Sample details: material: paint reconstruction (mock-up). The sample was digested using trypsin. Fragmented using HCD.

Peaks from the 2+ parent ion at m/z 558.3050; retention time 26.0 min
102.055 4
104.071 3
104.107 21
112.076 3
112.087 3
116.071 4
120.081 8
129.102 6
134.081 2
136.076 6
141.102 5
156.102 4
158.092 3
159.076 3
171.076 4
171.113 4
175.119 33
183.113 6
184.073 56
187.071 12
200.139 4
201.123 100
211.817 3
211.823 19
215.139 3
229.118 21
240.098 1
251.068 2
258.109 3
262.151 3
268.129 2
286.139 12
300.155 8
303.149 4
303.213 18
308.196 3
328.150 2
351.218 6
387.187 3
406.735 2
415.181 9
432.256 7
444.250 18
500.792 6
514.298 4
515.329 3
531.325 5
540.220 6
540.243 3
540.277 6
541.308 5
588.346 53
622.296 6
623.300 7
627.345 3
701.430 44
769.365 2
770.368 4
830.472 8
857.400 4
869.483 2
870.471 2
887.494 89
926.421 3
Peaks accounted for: 201.123 a2 | 887.494 y8 | 588.346 y5 | 701.430 y6 | 175.119 y1 | 229.118 b2 | 444.250 y8(2+) | 303.213 y2 | 286.139 b3 | 187.071 internal-GE | 415.181 b4 | 300.155 internal-IGE | 830.472 y7 | 432.256 y3 | 351.218 y6(2+) | 500.792 y9(2+) | 531.325 y4 | 102.055 immonium E | 514.298 y4-NH3 | 171.113 internal-IG | 158.092 y1-NH3 | 387.187 a4 | 112.087 immonium R-NH3 | 159.076 internal-GE-CO | 268.129 b3-H2O | 406.735 y7-H2O(2+) | 869.483 y8-H2O | 870.471 y8-NH3
Ranking:
- N[Deamidated]IGELGVEKR | secure
PTMs: deamidation on N1
Mass error: -2.5 ppm
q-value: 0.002
Measured neutral mass: 1114.595 Da
Residues the ladder does not order: none